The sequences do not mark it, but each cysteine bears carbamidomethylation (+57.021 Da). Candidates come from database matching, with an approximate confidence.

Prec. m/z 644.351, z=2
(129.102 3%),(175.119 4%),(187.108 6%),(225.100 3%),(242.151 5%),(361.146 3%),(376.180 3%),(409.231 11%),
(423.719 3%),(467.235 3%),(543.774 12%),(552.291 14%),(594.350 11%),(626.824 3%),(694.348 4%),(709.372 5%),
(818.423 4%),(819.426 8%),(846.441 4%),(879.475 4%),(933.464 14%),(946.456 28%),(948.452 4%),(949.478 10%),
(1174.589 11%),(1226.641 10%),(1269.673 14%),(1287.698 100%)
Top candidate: LAGLSHDGKPHR
How sure: 99%
PTMs: none
Explained intensity: 67%
Bond coverage: 9 of 11
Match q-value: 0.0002
Measured neutral mass: 1286.687 Da
Residues whose order the peaks leave open: G8-K9, P10-H11
Ion assignments:
175.12 y1
409.23 y3
594.35 y5
709.37 y6
846.44 y7
423.72 y7++
933.46 y8
467.24 y8++
552.29 y10++
1174.59 y11
242.15 b3
694.35 b7
879.48 b9
543.77 y10-NH3++
1287.70 p

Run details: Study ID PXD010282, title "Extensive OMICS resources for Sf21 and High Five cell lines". Species listed for the study: Spodoptera frugiperda and Trichoplusia ni. Sample details: strain: High Five; material: cells; extract: tryptic peptides, high pH reversed-phase prefractionated; method: MaxQuant Andromeda peak list, HCD FTMS. Digestion: trypsin. Where isotope peaks gave a fragment's charge, it was converted to its singly charged m/z.